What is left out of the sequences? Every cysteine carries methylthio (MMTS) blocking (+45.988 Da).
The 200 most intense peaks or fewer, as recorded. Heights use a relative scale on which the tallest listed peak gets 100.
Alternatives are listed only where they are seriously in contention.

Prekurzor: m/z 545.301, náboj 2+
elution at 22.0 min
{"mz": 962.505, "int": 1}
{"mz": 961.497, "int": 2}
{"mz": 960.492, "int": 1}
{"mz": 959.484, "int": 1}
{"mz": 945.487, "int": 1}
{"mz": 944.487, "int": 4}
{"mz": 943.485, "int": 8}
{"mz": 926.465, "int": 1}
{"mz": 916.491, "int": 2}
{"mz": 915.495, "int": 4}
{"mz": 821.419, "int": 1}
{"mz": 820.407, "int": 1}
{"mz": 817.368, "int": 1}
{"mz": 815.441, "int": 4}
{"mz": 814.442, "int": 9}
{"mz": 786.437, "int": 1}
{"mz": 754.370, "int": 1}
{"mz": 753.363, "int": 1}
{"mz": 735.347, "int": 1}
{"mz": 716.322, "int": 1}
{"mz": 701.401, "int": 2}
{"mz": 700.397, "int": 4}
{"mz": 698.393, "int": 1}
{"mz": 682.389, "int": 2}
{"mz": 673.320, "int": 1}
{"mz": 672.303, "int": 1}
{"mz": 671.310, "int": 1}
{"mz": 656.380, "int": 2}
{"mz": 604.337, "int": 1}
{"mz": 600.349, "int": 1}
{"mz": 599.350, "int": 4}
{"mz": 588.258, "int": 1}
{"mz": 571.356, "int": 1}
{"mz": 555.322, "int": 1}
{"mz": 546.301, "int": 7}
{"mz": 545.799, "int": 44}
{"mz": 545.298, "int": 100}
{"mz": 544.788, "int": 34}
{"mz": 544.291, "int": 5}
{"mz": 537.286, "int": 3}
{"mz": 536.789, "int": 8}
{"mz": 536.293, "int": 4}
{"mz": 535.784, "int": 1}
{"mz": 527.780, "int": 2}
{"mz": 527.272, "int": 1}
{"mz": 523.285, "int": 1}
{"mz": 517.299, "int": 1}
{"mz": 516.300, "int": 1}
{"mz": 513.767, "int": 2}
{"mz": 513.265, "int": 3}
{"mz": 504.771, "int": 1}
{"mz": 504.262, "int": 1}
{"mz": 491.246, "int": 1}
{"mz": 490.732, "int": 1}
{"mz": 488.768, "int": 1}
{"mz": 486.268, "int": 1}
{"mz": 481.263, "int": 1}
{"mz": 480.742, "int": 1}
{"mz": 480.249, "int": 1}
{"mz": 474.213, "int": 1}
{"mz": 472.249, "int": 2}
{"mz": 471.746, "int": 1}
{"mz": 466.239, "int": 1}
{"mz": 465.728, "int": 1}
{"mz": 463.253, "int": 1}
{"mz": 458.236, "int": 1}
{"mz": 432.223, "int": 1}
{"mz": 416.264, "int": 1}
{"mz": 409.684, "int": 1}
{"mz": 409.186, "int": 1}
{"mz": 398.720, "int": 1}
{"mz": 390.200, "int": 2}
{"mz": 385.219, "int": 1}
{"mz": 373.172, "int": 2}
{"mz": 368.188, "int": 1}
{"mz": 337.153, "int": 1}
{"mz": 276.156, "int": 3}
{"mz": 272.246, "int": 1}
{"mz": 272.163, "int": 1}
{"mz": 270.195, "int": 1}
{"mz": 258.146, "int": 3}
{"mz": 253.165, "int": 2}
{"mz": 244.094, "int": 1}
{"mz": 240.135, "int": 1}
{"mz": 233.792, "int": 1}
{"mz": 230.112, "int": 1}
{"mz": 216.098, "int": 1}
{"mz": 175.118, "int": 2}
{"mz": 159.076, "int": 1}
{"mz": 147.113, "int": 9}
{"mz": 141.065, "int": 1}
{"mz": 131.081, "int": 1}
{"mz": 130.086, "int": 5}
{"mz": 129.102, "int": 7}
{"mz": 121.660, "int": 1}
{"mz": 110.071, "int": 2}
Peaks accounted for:
| m/z | ion |
|---|---|
| 129.102 | y1-H2O |
| 130.086 | y1-NH3 |
| 147.113 | y1 |
| 216.098 | internal TN |
| 244.094 | internal NE |
| 253.165 | b2-NH3 |
| 258.146 | y2-H2O |
| 270.195 | b2 |
| 276.156 | y2 |
| 373.172 | y3-NH3 |
| 385.219 | b3 |
| 390.200 | y3 |
| 398.720 | b7-H2O++ |
| 472.249 | b8++ |
| 480.249 | y8-NH3++ |
| 486.268 | b4 |
| 491.246 | y4 |
| 536.293 | precursor-H2O++ |
| 536.789 | precursor-NH3++ |
| 537.286 | precursor-NH3++ iso1 |
| 545.298 | precursor++ |
| 545.799 | precursor++ iso1 |
| 546.301 | precursor++ iso2 |
| 571.356 | a5 |
| 599.350 | b5 |
| 600.349 | b5 iso1 |
| 604.337 | y5 |
| 682.389 | b6-H2O |
| 700.397 | b6 |
| 701.401 | b6 iso1 |
| 814.442 | b7 |
| 815.441 | b7 iso1 |
| 820.407 | y7 |
| 915.495 | a8 |
| 916.491 | a8 iso1 |
| 926.465 | b8-NH3 |
| 943.485 | b8 |
| 944.487 | b8 iso1 |
| 945.487 | b8 iso2 |
| 959.484 | y8-NH3 |
Call: LRDTLTNEK [firm]
Cleavages seen: 7 of 8
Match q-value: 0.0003
Protein: Calcyclin-binding protein (Cacybp, Q6AYK6)
Taxon: Rattus norvegicus
Neutral mass: 1088.587 Da
Residues whose order the peaks leave open: L1-R2

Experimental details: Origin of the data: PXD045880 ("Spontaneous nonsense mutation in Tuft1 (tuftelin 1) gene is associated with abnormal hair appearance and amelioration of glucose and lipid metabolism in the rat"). Organism of origin: Rattus norvegicus. Conditions of this sample: strain: BXH6 recombinant inbred; material: liver; genotype: Tuft1 nonsense mutant. The peptides come from proteins digested with trypsin. Peptides were fragmented with HCD and the spectra were recorded on Orbitrap Exploris 480.